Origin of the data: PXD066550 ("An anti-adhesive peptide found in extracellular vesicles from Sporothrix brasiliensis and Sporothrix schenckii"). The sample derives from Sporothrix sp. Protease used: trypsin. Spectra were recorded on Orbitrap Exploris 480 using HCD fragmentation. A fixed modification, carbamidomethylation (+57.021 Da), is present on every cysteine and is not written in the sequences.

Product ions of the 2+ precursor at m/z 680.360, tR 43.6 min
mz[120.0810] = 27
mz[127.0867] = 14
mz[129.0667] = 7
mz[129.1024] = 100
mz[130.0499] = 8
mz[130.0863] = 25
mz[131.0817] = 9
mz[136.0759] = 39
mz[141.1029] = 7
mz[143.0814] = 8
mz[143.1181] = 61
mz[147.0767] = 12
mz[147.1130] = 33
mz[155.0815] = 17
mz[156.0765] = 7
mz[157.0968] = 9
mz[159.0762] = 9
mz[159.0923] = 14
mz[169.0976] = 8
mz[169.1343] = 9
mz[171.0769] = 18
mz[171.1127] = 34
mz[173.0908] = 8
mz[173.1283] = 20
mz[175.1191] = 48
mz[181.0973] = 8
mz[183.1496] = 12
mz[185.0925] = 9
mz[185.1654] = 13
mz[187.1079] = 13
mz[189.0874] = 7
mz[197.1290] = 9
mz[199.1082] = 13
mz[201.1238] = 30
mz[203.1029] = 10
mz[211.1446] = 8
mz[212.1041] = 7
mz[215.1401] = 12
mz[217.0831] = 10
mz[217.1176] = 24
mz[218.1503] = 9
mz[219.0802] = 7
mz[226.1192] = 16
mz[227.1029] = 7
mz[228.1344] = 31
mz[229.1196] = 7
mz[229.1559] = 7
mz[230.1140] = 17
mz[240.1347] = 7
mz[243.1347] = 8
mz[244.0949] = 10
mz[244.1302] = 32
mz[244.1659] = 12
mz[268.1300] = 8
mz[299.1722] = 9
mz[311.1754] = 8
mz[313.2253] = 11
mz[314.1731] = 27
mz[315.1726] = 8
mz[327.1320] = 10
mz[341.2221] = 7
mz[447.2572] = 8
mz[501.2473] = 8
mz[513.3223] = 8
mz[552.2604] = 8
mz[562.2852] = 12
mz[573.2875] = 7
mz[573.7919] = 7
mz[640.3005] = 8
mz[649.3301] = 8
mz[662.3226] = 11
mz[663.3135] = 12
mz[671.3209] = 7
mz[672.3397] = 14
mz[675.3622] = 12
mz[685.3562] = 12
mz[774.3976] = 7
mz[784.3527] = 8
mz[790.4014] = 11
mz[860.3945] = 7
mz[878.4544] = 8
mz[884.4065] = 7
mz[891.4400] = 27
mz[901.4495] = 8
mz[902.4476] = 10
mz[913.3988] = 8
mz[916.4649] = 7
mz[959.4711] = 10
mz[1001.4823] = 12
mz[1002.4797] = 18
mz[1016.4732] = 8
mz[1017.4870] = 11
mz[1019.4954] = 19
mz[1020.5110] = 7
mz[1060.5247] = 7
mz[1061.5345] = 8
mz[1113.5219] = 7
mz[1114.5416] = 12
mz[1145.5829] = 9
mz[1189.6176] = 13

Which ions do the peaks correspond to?
y1-H2O 129.1024 | a2 143.1181 | b2 171.1127 | y1 147.1130 | b3 228.1344 | y2-NH3 201.1238 | y8 891.4400 | y1-NH3 130.0863 | y9 1019.4954 | y9-NH3 1002.4797 | y11 1189.6176 | y9-H2O 1001.4823 | y5 562.2852 | y6 675.3622 | b7 685.3562 | a4 313.2253 | y7 790.4014 | internal GIQ 299.1722 | y2 218.1503 | y4 447.2572 | y9-H2O 2+ 501.2473 | b4 341.2221

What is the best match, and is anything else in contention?
AVGIQTDIDQTAK
How sure: secure

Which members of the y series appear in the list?
y1, y2, y4, y5, y6, y7, y8, y9 and y11.